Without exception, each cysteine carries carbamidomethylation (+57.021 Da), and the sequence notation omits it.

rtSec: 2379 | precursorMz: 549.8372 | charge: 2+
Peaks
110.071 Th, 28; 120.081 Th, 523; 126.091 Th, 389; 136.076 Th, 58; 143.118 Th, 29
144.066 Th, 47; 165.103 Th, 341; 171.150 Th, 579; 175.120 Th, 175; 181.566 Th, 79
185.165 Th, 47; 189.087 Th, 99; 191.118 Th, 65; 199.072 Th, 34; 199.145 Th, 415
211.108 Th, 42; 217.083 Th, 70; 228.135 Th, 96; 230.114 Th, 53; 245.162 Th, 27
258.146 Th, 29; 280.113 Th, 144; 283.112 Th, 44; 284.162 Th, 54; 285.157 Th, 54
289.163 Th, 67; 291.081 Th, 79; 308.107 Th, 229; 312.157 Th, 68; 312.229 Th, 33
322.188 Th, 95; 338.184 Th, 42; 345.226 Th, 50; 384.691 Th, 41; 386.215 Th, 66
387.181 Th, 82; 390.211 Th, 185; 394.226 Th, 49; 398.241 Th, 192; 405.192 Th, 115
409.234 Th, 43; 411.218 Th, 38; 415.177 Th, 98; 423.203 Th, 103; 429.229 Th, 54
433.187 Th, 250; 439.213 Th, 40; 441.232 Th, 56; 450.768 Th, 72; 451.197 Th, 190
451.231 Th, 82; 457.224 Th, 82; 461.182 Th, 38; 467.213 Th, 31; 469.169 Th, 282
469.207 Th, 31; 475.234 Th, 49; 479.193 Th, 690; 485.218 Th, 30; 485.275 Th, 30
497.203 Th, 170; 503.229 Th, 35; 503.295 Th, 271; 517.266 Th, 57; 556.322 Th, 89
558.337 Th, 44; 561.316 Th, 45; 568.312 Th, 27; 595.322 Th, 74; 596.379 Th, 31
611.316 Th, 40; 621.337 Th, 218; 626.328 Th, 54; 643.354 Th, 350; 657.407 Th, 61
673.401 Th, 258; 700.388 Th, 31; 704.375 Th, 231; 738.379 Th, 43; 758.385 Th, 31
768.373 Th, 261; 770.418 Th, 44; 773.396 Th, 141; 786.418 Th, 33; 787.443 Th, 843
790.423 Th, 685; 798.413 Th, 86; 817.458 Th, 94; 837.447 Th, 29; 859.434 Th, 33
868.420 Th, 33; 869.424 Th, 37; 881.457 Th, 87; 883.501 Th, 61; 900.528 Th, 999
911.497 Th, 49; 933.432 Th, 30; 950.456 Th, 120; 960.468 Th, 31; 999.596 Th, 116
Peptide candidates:
1) VVINK(ac)LTNR (confidence 0.99)
PTMs: acetylation on K5 | Chemical formula: C48H87N15O14 | Monoisotopic mass: 1097.6557 Da | Backbone bonds with an ion: 8 of 8 | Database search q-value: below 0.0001 | Source protein: Kelch repeat-containing protein 1 (KEL1, P38853) | Location: 981-989 | Observed mass: 1097.660 Da | Stretches of unproven order: none
Annotated peaks:
- y7, 900.528
- y6, 787.443
- a2, 171.150
- b2, 199.145
- immonium K(ac)-NH3, 126.091
- y4, 503.295
- y5, 673.401
- internal INK(ac), 398.241
- y3, 390.211
- y1, 175.120
- y8, 999.596
- y7^2, 450.768
- y2, 289.163
- y7-NH3, 883.501
- y6^2, 394.226
- y6-NH3, 770.418
- b3, 312.229
- b5, 596.379
- immonium K(ac), 143.118

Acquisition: The sample originates from Saccharomyces cerevisiae. Sample conditions: material: cells; medium: medium lacking leucine and uracil. Proteolytic enzyme: trypsin. The instrument was Orbitrap Eclipse, and the fragmentation method was HCD.